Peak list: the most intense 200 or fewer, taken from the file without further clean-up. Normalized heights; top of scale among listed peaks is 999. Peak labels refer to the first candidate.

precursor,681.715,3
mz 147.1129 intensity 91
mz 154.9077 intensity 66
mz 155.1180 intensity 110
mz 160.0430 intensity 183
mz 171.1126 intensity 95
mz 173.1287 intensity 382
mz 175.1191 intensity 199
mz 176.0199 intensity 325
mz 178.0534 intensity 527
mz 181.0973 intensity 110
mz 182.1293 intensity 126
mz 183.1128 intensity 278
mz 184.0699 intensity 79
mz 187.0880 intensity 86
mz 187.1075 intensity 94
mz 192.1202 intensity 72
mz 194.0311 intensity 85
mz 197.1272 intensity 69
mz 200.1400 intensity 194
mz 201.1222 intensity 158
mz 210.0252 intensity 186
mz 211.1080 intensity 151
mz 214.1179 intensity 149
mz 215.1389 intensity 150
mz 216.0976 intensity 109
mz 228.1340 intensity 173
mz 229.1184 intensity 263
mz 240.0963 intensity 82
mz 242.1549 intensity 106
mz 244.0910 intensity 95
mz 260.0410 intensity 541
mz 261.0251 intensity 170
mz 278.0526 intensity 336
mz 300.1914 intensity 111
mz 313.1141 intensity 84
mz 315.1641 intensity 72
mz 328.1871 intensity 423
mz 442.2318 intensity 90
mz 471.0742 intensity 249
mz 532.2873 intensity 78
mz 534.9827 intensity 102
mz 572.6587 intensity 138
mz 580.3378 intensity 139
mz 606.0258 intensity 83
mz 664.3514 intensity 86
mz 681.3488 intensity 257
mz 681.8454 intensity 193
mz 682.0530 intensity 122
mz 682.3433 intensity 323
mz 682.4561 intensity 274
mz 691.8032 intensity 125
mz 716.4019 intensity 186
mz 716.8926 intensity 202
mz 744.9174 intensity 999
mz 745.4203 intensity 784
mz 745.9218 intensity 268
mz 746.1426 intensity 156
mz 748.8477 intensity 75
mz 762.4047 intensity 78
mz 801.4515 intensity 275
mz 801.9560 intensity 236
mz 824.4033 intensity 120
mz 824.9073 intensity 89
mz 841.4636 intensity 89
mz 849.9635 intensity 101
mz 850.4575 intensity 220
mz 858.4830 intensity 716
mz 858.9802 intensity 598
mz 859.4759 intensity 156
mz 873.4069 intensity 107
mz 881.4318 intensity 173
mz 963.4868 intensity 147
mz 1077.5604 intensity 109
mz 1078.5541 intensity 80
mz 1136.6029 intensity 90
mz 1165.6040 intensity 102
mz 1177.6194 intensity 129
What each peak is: 175.1191 (y1), 201.1222 (a2), 211.1080 (b2-H2O), 228.1340 (internal-LGG), 229.1184 (b2), 300.1914 (a3), 315.1641 (internal-LGGS), 328.1871 (b3), 442.2318 (b4), 572.6587 (y18^3+), 580.3378 (y12^2+), 716.4019 (y15^2+), 744.9174 (y16^2+), 745.4203 (y16^2+ isotope), 745.9218 (y16^2+ 2nd isotope), 801.4515 (y17^2+), 801.9560 (y17^2+ isotope), 849.9635 (y18-NH3^2+), 858.4830 (y18^2+), 858.9802 (y18^2+ isotope), 859.4759 (y18^2+ 2nd isotope)
Candidates, best first: {"(fo)-SLVNLGGSKSISISVARGGGR": "very weak", "S(fo)LVNLGGSKSISISVARGGGR": "very weak"}
The site of the modification is ambiguous.

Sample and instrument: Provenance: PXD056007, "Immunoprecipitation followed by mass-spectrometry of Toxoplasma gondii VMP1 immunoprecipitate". Organism of origin: Toxoplasma gondii RH. Recorded for this sample: strain: RH TIR1; material: tachyzoites grown in human foreskin fibroblasts; genotype: VMP1 auxin-inducible degron, HA-tagged; treatment: no auxin (IAA); time: 48 h post-infection; extract: anti-HA immunoprecipitate. Peptides were produced with trypsin as the protease. Recorded with HCD fragmentation (instrument: Q Exactive HF).